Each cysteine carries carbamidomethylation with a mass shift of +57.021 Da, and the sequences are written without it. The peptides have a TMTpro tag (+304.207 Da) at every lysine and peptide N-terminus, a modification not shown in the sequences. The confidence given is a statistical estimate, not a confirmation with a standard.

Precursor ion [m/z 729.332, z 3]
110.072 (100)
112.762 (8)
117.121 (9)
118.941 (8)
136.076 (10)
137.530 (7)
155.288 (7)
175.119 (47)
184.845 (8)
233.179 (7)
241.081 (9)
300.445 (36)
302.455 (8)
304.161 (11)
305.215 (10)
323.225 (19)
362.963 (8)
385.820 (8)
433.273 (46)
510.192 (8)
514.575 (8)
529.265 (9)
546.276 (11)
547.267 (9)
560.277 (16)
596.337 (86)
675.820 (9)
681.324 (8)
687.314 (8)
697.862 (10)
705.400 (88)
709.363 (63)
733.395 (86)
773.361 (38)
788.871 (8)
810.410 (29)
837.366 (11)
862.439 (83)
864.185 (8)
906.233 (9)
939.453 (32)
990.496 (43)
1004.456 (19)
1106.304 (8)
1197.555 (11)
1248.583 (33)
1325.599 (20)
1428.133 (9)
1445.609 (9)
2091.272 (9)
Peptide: QYHEQEETPEM(ox)M(ox)AAR (very high)
Mods: oxidation on M11 and oxidation on M12; Calculated monoisotopic mass: 2184.9741 Da; Share of listed intensity explained: 61%; Backbone bonds with an ion: 9 of 14; Protein's organism: Homo sapiens; Stretches of unproven order: P9-A14
Identified fragments: y(1) = 175.119, y(7) = 837.366, b(1) = 433.273, b(2) = 596.337, b(3) = 733.395, b(4) = 862.439, b(5) = 990.496, b(6)^2 = 560.277, b(7) = 1248.583, y(5)-CH4SO = 547.267, y(7)-CH4SO = 773.361, a(3) = 705.400, H immonium = 110.072, Y immonium = 136.076, intact tag = 305.215

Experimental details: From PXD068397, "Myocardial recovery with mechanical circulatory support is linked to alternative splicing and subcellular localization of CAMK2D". Taxon: Homo sapiens. The sample was digested using trypsin. Data were collected on Q Exactive HF-X. Multiply charged fragments may be listed at their singly charged m/z, since the data were charge-deconvoluted.